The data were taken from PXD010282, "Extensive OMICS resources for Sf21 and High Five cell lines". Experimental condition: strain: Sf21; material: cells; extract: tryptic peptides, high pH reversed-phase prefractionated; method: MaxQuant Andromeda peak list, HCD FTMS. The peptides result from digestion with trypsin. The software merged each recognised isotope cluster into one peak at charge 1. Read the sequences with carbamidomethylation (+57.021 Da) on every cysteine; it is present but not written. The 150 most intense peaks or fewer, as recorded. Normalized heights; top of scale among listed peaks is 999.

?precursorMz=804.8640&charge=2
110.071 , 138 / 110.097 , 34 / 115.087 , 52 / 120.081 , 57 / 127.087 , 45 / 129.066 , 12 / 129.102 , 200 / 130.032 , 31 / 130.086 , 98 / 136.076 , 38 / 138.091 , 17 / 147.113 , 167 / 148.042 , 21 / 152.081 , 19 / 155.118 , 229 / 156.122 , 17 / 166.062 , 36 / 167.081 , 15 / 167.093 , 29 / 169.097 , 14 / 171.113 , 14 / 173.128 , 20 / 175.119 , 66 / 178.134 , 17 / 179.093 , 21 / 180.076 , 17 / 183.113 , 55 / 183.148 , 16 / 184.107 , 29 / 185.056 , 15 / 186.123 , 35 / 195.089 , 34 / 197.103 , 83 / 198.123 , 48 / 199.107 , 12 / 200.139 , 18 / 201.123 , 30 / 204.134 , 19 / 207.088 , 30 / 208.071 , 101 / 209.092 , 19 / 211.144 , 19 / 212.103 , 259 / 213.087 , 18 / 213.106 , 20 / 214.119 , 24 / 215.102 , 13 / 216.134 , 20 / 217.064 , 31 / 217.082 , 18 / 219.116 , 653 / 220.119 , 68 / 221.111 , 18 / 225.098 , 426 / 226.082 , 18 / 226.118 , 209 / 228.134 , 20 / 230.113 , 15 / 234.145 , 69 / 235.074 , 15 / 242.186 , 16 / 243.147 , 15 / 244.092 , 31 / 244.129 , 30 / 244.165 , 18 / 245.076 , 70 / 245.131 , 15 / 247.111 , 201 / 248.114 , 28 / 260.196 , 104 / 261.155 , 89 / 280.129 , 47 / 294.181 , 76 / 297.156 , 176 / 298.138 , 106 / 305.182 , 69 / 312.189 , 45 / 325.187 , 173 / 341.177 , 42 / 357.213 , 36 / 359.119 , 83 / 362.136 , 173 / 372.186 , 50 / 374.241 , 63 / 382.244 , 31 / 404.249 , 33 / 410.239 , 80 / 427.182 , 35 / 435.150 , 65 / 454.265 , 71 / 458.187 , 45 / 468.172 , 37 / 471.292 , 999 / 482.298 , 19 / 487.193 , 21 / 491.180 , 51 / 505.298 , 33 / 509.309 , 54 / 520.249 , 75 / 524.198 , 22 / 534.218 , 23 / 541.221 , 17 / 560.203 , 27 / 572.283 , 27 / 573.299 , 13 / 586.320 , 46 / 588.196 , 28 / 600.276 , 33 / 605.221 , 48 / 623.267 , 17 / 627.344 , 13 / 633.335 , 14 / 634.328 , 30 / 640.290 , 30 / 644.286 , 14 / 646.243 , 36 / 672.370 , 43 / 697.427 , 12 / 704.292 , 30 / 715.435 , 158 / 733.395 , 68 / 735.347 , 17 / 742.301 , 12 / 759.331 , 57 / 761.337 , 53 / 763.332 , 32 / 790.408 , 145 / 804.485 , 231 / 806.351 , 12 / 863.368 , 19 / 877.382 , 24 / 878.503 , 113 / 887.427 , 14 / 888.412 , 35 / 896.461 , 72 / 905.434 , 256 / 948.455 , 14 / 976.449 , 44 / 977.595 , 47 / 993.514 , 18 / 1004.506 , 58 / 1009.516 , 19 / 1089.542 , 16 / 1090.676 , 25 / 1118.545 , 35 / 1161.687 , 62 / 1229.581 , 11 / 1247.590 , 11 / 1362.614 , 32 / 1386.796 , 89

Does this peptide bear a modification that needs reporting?
Yep: oxidation on M1 and deamidation on N7.

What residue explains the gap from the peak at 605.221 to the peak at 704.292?
The gap comes to 99.071. The residue that fits is valine (V), residue mass 99.068.

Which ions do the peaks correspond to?
147.113: y1 +K, 260.196: y2 +I, 374.241: y3 +N, 471.292: y4 +P, 586.320: y5 +D, 790.408: y7 +GF, 905.434: y8 +N(+0.98), 1004.506: y9 +V, 1118.545: y10 +N, 1247.590: y11 +E, 1362.614: y12 +D, 247.111: b2 +M(+15.99)V, 362.136: b3 +D, 491.180: b4 +E, 605.221: b5 +N, 704.292: b6 +V, 129.102: y1-H2O, 130.086: y1-NH3, 242.186: y2-H2O, 357.213: y3-NH3, 454.265: y4-NH3, 887.427: y8-H2O, 888.412: y8-NH3, 1229.581: y11-H2O, 183.113: b2-CH4SO, 298.138: b3-CH4SO, 427.182: b4-CH4SO, 541.221: b5-CH4SO, 588.196: b5-NH3, 640.290: b6-CH4SO, 219.116: a2, 184.107: PN-CO internal, 186.123: NV-CO internal, 200.139: NI-CO internal, 212.103: PN internal, 213.087: DP internal, 214.119: NV internal, 215.102: VD internal, 217.082: DE-CO internal, 226.082: EN-H2O internal, 228.134: NI internal, 244.092: EN internal, 245.076: DE internal, 325.187: PNI internal, 359.119: DEN internal, 435.150: N(+0.98)GFD internal, 458.187: VDEN internal, 120.081: imm. F, 213.106: PN internal 13C, 220.119: a2 13C, 248.114: b2 13C

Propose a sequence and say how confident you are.
M(+15.99)VDENVN(+0.98)GFDPNIK
Match confidence: very strong, 99%

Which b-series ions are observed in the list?
b2, b3, b4, b5 and b6.

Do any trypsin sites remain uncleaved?
None.

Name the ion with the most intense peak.
That peak, m/z 471.292, is y4: the last 4 residues (PNIK), charge 1+.